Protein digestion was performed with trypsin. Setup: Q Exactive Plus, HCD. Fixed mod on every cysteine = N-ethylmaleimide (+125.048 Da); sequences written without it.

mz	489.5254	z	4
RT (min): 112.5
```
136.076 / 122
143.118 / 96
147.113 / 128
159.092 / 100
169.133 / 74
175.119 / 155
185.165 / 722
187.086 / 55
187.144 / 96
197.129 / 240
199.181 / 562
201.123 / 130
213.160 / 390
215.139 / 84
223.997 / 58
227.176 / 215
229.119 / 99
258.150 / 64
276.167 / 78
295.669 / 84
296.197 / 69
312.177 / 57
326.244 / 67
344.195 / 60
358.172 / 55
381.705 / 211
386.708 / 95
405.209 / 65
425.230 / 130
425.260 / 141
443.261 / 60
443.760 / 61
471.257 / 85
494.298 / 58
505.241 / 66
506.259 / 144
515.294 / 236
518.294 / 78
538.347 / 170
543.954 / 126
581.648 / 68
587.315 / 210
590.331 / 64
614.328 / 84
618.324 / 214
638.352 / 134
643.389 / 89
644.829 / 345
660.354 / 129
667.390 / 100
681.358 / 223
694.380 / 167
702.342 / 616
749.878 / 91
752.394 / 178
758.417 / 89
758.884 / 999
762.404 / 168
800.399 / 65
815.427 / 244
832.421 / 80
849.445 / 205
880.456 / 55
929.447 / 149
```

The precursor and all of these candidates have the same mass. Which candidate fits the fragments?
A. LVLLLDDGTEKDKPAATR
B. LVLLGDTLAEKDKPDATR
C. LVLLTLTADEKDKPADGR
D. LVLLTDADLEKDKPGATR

The peptide is LVLLLDDGTEKDKPAATR (A). Matched b and y ions by option: 17 for A, 10 for B, 8 for C and 9 for D.

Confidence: 0.99
Matched peaks:
m/z 758.884: y14^2+
m/z 185.165: a2
m/z 702.342: y13^2+
m/z 199.181: int(LL-CO)
m/z 213.160: b2
m/z 644.829: y12^2+
m/z 815.427: y15^2+
m/z 515.294: y5
m/z 227.176: int(LL)
m/z 587.315: y11^2+
m/z 175.119: y1
m/z 506.259: y14^3+
m/z 201.123: int(LD-CO)
m/z 543.954: y15^3+
m/z 229.119: int(LD)
m/z 749.878: y14-H2O^2+
m/z 643.389: y6
m/z 758.417: y7
m/z 276.167: y2
m/z 581.648: y16^3+
m/z 326.244: b3
m/z 590.331: b11-H2O^2+
m/z 258.150: y5^2+
m/z 443.760: y8^2+
Probably co-isolated: FGGKDIPNGSFSIK (3+, m/z 489.59): y1 147.113, y4 494.298, b5 505.241, b6 618.324, y6 638.352, y7 752.394, y8 849.445